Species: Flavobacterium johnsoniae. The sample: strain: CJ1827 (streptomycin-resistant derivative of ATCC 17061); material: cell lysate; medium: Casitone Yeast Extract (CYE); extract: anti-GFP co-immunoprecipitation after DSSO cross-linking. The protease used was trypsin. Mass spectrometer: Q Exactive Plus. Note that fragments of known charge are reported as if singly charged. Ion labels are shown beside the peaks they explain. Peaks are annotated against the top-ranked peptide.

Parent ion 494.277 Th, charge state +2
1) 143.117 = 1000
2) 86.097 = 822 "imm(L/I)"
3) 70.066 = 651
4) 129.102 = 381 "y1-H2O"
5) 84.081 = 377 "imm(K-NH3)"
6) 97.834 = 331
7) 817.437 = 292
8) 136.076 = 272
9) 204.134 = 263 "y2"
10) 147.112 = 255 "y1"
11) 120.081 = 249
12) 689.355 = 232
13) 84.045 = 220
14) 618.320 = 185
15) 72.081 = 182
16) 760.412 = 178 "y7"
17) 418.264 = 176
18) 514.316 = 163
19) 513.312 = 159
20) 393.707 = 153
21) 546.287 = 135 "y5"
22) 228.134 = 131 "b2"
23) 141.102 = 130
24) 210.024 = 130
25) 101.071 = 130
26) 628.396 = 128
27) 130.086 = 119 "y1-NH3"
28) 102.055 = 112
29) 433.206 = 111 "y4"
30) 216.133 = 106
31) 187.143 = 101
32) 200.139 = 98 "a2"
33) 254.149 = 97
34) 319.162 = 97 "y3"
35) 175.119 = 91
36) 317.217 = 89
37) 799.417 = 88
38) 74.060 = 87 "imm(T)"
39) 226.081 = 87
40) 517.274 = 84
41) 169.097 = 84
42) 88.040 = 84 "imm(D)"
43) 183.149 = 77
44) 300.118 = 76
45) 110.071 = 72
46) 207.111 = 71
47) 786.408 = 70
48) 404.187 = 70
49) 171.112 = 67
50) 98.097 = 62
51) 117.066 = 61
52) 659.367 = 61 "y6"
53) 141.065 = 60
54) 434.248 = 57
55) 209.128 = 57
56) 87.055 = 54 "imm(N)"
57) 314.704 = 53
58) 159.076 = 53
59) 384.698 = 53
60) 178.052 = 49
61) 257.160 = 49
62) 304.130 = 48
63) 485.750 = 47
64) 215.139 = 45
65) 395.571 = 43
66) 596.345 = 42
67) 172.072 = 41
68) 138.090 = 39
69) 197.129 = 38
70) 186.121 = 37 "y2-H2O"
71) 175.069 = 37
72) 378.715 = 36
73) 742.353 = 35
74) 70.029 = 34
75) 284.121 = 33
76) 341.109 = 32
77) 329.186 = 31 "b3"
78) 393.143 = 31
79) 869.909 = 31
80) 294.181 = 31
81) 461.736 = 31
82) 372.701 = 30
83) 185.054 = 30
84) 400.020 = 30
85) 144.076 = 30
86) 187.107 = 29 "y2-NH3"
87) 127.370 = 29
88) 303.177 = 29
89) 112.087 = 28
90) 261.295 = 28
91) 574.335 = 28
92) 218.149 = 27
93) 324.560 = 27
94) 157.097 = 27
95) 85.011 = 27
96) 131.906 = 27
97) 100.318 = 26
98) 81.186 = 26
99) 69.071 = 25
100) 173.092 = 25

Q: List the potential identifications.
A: LNTIINDGK (prob. 99%)

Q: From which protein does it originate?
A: Uncharacterized protein (BKM63_18395, A0A1J7C577), residues 289 to 297.